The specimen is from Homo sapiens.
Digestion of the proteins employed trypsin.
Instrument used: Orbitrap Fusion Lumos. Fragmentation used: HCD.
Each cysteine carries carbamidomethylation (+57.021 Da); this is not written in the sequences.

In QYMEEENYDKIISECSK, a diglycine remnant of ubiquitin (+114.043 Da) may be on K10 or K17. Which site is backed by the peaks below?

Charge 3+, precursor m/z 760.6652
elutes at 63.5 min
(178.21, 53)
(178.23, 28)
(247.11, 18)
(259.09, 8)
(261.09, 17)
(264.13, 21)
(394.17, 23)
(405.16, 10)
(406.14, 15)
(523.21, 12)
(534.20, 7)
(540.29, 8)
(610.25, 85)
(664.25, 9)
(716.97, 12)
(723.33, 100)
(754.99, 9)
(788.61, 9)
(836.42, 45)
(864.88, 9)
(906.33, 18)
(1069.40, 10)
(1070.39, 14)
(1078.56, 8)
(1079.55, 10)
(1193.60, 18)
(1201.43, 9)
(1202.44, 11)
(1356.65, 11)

The observation of y5+ at 610.25, y6+ at 723.33 and y7+ at 836.42 is consistent with K10 and inconsistent with K17. The answer is K10, corresponding to QYMEEENYDK[+114.0429]IISECSK.

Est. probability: 0.99
Fragment ions:
| m/z | ion |
|---|---|
| 259.09 | int EE |
| 261.09 | int ME |
| 264.13 | a2+ |
| 394.17 | y3+ |
| 405.16 | b3-H2O+ |
| 406.14 | b3-NH3+ |
| 523.21 | y4+ |
| 534.20 | b4-H2O+ |
| 610.25 | y5+ |
| 723.33 | y6+ |
| 754.99 | precursor-NH3+++ |
| 836.42 | y7+ |
| 864.88 | y13++ |
| 906.33 | b7-H2O+ |
| 1069.40 | b8-H2O+ |
| 1070.39 | b8-NH3+ |
| 1078.56 | y8+ |
| 1193.60 | y9+ |
| 1202.44 | b9+ |
| 1356.65 | y10+ |